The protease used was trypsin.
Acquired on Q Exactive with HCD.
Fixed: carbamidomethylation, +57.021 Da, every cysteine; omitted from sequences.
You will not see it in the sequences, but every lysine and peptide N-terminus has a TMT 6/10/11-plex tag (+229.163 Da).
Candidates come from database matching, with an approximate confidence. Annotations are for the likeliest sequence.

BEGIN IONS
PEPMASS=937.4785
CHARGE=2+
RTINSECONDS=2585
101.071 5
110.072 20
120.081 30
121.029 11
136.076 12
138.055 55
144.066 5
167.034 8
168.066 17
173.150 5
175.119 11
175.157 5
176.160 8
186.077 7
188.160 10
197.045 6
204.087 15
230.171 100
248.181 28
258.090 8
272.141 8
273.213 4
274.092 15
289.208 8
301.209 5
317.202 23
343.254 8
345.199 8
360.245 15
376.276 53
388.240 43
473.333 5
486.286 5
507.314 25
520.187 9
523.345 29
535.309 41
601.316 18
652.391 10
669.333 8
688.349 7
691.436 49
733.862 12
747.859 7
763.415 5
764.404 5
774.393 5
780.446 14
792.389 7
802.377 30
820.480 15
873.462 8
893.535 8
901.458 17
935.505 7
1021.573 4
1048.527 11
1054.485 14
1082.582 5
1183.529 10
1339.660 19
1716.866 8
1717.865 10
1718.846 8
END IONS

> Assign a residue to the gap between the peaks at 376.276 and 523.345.
The gap equals 147.069 and corresponds to phenylalanine (F), which has a residue mass of 147.068.

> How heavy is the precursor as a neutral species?
Evaluating 2 × (m/z − 1.00728) gives 1872.942 Da.

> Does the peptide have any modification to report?
No, there is none to report.

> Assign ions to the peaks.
{"376.276": "y1 +K", "523.345": "y2 +F", "691.436": "y4 +PA", "820.480": "y5 +E", "935.505": "y6 +D", "1082.582": "y7 +F", "1339.660": "y9 +PC", "317.202": "b1 +S", "388.240": "b2 +A", "535.309": "b3 +F", "792.389": "b5 +PC", "1054.485": "b7 +FD", "1183.529": "b8 +E", "289.208": "a1", "360.245": "a2", "507.314": "a3", "258.090": "int PC", "520.187": "int PCFD", "120.081": "immonium F", "230.171": "whole tag"}

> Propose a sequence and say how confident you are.
SAFPCFDEPAFK
Reliability: strong, 90%
Runners-up: none in contention

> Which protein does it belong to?
Leucyl-cystinyl aminopeptidase (LNPEP, Q9UIQ6), residues 301 to 312.

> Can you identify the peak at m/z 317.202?
That peak, m/z 317.202, is b1: the first residue (S), charge 1+.

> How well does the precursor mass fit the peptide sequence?
Using the theoretical m/z of 937.4816, one obtains an error of -3.3 ppm.

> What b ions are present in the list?
b1, b2, b3, b5, b7 and b8.